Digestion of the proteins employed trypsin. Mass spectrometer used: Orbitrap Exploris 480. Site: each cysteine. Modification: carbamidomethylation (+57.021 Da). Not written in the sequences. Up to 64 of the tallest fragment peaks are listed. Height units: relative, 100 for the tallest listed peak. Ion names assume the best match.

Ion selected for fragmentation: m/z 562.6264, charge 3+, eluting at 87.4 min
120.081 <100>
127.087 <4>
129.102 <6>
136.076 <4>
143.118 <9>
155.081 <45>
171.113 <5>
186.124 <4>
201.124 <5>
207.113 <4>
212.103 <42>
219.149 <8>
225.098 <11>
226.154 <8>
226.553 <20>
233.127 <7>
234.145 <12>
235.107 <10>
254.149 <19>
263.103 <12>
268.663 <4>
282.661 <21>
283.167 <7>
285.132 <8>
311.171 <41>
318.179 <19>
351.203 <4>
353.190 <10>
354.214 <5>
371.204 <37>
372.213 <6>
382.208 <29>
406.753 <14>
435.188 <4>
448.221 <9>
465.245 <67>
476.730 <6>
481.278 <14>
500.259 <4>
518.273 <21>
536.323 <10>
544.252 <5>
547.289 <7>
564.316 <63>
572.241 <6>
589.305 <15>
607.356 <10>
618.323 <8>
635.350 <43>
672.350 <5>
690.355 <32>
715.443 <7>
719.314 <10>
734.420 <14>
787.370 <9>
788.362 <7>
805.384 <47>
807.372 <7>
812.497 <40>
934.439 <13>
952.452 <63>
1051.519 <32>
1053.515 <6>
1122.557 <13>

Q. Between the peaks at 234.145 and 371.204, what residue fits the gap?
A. The difference is 137.059, which corresponds to histidine (H), residue mass 137.059.

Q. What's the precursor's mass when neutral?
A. Subtract 1.00728 from the m/z and multiply the result by 3: 1684.857 Da.

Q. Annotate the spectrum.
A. F immonium = 120.081; a2 = 127.087; y1-H2O = 129.102; internal-VA-CO = 143.118; b2 = 155.081; internal-VA = 171.113; internal-PN = 212.103; internal-HS = 225.098; a3 = 226.154; y2 = 234.145; internal-FD-CO = 235.107; b3 = 254.149; internal-FD = 263.103; internal-FH = 285.132; internal-VPN = 311.171; internal-AVF = 318.179; b4 = 351.203; y3-H2O = 353.190; y3 = 371.204; internal-PNVA = 382.208; internal-FDTA = 435.188; b5-NH3 = 448.221; b5 = 465.245; y8++ = 476.730; internal-PNVAV = 481.278; y4-H2O = 500.259; y4 = 518.273; b6-NH3 = 547.289; b6 = 564.316; y5 = 589.305; a7 = 607.356; b7-NH3 = 618.323; b7 = 635.350; y6-H2O = 672.350; y6 = 690.355; b8 = 734.420; y7-H2O = 787.370; y7-NH3 = 788.362; y7 = 805.384; y8-H2O = 934.439; y8 = 952.452; y9 = 1051.519; y10 = 1122.557

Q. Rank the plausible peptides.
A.
1. PGVPNVAVFDTAFHSK 99%

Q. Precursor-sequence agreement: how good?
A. Using the theoretical m/z of 562.6264, one obtains an error of 0.0 ppm.

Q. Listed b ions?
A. b2, b3, b4, b5, b6, b7 and b8.

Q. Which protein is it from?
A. Acetate kinase (ackA, H9UAT5), residues 138 to 153.

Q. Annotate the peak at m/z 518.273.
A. m/z 518.273 = y4; the last 4 residues (FHSK), charge 1+.